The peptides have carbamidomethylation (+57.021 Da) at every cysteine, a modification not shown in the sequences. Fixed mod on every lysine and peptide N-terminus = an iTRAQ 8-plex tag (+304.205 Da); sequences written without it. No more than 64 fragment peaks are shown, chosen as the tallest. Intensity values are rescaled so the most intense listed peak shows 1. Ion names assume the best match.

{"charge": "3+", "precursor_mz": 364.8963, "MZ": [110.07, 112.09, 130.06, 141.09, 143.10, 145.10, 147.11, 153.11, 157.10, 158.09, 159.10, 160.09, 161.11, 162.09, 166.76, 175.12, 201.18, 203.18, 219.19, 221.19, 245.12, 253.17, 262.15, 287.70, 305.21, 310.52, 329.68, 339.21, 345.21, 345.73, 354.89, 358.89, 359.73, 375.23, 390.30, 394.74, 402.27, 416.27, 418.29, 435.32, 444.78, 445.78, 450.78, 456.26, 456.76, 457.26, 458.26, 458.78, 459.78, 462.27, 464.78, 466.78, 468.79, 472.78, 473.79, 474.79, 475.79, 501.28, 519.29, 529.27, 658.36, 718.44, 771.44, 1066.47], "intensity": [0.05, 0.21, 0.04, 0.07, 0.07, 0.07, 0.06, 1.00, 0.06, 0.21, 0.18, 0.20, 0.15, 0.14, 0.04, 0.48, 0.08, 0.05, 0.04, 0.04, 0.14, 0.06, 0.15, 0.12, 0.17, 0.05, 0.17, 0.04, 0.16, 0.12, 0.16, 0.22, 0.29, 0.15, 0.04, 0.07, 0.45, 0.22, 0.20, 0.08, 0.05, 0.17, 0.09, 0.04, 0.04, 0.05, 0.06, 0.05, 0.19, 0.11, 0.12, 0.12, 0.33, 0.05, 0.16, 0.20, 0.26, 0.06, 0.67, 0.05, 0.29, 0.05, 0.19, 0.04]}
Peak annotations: y1 +R = 175.12, y2 +S = 262.15, y3 +I = 375.23, y4 +S = 462.27, y5 +G = 519.29, b1 +L = 418.29, b2(2+) +R = 287.70, b4 +GS = 718.44, b4(2+) = 359.73, b5(2+) +I = 416.27, b6(2+) +S = 459.78, y1-17 = 158.09, y2-17 = 245.12, y5-18 = 501.28, y6-17 = 658.36, y6-17(2+) = 329.68, b6-18(2+) = 450.78, a1 = 390.30, p-18(3+) = 358.89, immonium R-17 = 112.09, tag ion = 305.21
First choice: LRGSISR
Reliability: 0.99
PTMs: only the fixed ones | Chemical formula: C39[13C]7H85N16[15N]O13 | Calculated mass: 1091.6718 Da | Intensity explained: 43% | Backbone bonds with an ion: 6 of 6 | Order taken from the database: none

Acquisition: The sample is from Phaeodactylum tricornutum. The diatom Phaeodactylum tricornutum was grown under varying iron levels over a diel cycle, or under short-term nitrogen changes with different nitrogen sources. The proteome and phosphoproteome were profiled with iTRAQ labelling to find phosphorylation changes tied to nutrient status. Sample details: material: cells; fraction: fraction 2. The measurements were made on LTQ Orbitrap Velos.